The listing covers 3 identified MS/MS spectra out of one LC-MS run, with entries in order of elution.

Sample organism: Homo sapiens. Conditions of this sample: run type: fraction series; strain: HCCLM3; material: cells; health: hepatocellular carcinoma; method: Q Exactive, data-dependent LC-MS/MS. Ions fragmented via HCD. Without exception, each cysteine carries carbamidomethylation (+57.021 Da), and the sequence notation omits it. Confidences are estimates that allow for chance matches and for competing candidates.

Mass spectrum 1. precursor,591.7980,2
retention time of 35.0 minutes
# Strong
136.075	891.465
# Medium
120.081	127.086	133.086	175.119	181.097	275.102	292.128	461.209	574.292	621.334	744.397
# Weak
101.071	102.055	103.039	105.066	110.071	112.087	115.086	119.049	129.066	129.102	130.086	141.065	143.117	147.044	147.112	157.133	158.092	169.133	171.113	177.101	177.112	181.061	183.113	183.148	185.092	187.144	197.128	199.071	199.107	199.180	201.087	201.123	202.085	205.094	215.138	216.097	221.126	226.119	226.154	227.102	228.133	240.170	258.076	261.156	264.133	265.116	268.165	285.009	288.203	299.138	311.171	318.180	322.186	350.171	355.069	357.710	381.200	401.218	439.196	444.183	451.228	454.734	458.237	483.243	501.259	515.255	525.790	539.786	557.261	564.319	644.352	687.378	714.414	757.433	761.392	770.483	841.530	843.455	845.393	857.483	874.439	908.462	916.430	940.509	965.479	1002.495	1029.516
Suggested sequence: YQFGIIGNDR
Match confidence: 99%
Mods: none | Precursor error: -1.2 ppm | Cleavages seen: 6 of 9 | Observed mass: 1181.581 Da | Residues whose order the peaks leave open: Y1-Q2, G7-D9
Fragment annotation: Imm-Y at 136.075, y8 at 891.465, Imm-F at 120.081, b2 at 292.128, y7 at 744.397, y1 at 175.119, y5 at 574.292, y4 at 461.209, b2-NH3 at 275.102, b7-H2O at 761.392, y9-NH3 at 1002.495, y6 at 687.378, internal-GI-CO at 143.117, y1-NH3 at 158.092, internal-FGI at 318.180, y9-H2O^2 at 501.259, internal-GI at 171.113, Imm-Q at 101.071, y4-NH3 at 444.183, internal-FG at 205.094, y8-NH3 at 874.439, internal-FG-CO at 177.101, Imm-R-NH3 at 112.087, a2 at 264.133, y5-NH3 at 557.261, b3 at 439.196

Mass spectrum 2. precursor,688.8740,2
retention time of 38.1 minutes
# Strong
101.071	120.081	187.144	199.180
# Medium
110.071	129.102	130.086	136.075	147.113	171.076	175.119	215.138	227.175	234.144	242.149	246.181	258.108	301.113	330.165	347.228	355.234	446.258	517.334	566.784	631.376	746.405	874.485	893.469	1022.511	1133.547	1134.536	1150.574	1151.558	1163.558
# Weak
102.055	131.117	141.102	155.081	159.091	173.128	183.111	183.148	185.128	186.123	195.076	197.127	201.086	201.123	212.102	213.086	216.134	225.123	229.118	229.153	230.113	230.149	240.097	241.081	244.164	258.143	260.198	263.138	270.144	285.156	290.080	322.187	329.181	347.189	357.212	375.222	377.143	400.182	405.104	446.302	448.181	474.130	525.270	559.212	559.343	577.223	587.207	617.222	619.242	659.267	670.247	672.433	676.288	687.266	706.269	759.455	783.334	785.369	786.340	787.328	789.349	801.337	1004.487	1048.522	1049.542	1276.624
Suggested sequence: LLQEFDNAVLSK
Match confidence: 99%
Mods: none | Precursor error: -0.9 ppm | Cleavages seen: 9 of 11 | Observed mass: 1375.733 Da | Residues whose order the peaks leave open: A8-V9
Fragment annotation: a2 at 199.180, Imm-Q at 101.071, Imm-F at 120.081, y2 at 234.144, y3 at 347.228, y10-H2O^2 at 566.784, y1 at 147.113, y1-H2O at 129.102, y9 at 1022.511, y8 at 893.469, b2 at 227.175, y7 at 746.405, y10-NH3 at 1133.547, y6 at 631.376, internal-LQ at 242.149, y1-NH3 at 130.086, internal-QE at 258.108, y10 at 1150.574, y5 at 517.334, b3 at 355.234, internal-DNA at 301.113, internal-QE-H2O at 240.097, internal-LS at 201.123, internal-FDN at 377.143, internal-QE-CO at 230.113, internal-DNAV at 400.182, Imm-E at 102.055, y2-H2O at 216.134, internal-NAV at 285.156, internal-FDNA at 448.181, internal-LS-H2O at 183.111, internal-LS-CO at 173.128

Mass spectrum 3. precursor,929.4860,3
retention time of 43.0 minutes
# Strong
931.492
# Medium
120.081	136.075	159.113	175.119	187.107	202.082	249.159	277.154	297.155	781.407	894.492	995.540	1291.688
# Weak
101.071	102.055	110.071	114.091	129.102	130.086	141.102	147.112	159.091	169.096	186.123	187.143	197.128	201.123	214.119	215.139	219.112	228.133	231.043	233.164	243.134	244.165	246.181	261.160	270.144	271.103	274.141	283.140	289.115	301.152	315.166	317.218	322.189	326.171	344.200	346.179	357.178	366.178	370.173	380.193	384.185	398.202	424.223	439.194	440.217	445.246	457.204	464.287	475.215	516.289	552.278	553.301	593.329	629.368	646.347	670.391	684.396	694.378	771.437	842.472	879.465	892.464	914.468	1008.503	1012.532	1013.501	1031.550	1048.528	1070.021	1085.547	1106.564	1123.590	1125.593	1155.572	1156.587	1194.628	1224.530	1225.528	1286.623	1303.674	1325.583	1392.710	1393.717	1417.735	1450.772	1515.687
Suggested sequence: LKSVSNSILECYTPAQTISTEFAVK
Match confidence: 90%
Mods: only the fixed ones | Precursor error: +5.5 ppm | Cleavages seen: 12 of 24 | Observed mass: 2785.436 Da | Residues whose order the peaks leave open: L1-T13
Fragment annotation: y3^2 at 159.113, y12 at 1291.688, y7 at 781.407, y9 at 995.540, Imm-F at 120.081, internal-PAQ at 297.155, Imm-Y at 136.075, y8 at 894.492, b5-H2O^2 at 249.159, y1 at 147.112, internal-VSN-H2O at 283.140, internal-SNS-H2O at 271.103, y1-H2O at 129.102, internal-SNS at 289.115, y6 at 694.378, Imm-Q at 101.071, y10 at 1123.590, internal-VSN at 301.152, y10-H2O^2 at 553.301, y12^2 at 646.347, internal-SVS at 274.141, y2 at 246.181, internal-TPAQ at 398.202, y4 at 464.287, y1-NH3 at 130.086, y3 at 317.218, Imm-E at 102.055, y10-NH3 at 1106.564, internal-NSI at 315.166, y5 at 593.329, y11 at 1194.628, internal-TPA at 270.144, precursor^2 at 1393.717